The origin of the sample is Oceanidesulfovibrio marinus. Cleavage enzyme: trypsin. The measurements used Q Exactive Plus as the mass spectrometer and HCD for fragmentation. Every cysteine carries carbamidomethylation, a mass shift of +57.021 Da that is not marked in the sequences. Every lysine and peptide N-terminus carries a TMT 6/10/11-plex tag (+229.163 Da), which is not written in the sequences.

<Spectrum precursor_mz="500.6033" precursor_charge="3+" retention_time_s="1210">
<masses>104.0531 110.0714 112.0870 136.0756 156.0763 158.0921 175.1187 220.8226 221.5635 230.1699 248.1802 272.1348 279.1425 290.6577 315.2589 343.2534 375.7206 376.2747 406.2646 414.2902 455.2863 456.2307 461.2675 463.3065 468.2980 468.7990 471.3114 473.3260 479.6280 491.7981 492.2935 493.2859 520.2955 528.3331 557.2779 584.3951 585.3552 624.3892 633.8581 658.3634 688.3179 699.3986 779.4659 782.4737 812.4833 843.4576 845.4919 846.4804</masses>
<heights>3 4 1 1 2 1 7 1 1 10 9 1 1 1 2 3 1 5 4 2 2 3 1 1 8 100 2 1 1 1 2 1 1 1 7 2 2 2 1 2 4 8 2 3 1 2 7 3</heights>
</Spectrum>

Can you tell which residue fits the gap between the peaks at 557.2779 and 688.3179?
The gap comes to 131.0400. The residue that fits is methionine (M), residue mass 131.0405.

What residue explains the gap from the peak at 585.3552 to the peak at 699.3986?
The residue mass of asparagine (N) is 114.0429, which matches the gap of 114.0434.

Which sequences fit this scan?
LANGNIMTGSHR (confidence 0.99)

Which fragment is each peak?
175.1187: y1 +R, 456.2307: y4 +GSH, 557.2779: y5 +T, 279.1425: y5^2, 688.3179: y6 +M, 343.2534: b1 +L, 414.2902: b2 +A, 528.3331: b3 +N, 585.3552: b4 +G, 699.3986: b5 +N, 812.4833: b6 +I, 158.0921: y1-NH3, 315.2589: a1, 104.0531: Imm-M, 110.0714: Imm-H, 112.0870: Imm-R-NH3, 230.1699: intact tag

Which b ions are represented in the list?
b1, b2, b3, b4, b5 and b6.

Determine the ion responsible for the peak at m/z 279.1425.
What appears at m/z 279.1425 is y5^2, namely the last 5 residues (TGSHR), charge 2+.